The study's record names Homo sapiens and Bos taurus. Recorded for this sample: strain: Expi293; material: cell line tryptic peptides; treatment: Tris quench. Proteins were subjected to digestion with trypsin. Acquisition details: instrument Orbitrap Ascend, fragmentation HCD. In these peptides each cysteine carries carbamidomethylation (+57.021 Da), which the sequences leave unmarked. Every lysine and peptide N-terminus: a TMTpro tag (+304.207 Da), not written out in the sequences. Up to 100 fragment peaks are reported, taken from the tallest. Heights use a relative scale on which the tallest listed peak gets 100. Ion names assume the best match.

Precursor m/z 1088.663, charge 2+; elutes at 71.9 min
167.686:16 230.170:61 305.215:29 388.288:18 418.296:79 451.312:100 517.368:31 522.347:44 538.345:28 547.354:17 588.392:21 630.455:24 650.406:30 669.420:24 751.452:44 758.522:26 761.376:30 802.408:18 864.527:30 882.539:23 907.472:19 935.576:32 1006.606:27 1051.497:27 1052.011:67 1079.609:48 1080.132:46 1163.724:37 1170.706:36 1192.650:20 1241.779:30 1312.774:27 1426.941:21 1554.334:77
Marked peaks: 451.312 is y1 +K, 522.347 is y2 +A, 650.406 is y3 +Q, 751.452 is y4 +T, 864.527 is y5 +L, 935.576 is y6 +A, 1006.606 is y7 +A, 418.296 is b1 +I, 517.368 is b2 +V, 630.455 is b3 +L, 758.522 is b4 +Q, 1170.706 is b8, 1312.774 is b10 +AA, 1080.132 is parent-17^2+
Rank 1: IVLQGNQLAALTQAK
Match confidence: 0.99
Calculated monoisotopic mass: 2175.3236 Da
Matched intensity: 48%
Bond coverage: 11 of 14
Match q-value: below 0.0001
Neutral mass: 2175.311 Da
Order not fixed by the main ion series: G5-L8